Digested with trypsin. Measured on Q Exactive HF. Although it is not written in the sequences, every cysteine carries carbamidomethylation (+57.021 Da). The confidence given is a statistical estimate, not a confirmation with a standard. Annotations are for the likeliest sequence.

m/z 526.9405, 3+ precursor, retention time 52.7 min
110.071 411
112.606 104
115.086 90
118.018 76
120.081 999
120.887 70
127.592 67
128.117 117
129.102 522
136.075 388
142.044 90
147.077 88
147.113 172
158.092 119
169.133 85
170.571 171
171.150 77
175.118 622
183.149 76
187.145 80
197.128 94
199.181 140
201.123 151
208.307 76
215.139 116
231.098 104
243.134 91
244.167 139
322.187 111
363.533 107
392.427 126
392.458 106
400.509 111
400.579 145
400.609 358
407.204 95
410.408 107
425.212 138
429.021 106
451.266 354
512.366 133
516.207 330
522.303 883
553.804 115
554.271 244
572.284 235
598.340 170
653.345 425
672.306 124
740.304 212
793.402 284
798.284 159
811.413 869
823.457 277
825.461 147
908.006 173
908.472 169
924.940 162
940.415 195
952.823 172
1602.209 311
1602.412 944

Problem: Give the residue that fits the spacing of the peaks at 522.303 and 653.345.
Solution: Gap: 131.042 | Match: methionine (M) | Residue mass: 131.040

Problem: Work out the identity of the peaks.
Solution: 175.118 -> y1+, 451.266 -> y3+, 522.303 -> y4+, 653.345 -> y5+, 811.413 -> y7+, 425.212 -> b4+, 572.284 -> b5+, 158.092 -> y1-NH3+, 793.402 -> y7-H2O+, 407.204 -> b4-H2O+, 554.271 -> b5-H2O+, 908.472 -> b9-H2O+, 169.133 -> internal PV-CO, 197.128 -> internal PV, 110.071 -> H immonium, 120.081 -> F immonium, 136.075 -> Y immonium

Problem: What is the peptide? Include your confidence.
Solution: VSHTFPVGTMAYIR
Certainty: 99%

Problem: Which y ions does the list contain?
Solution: y1, y3, y4, y5 and y7.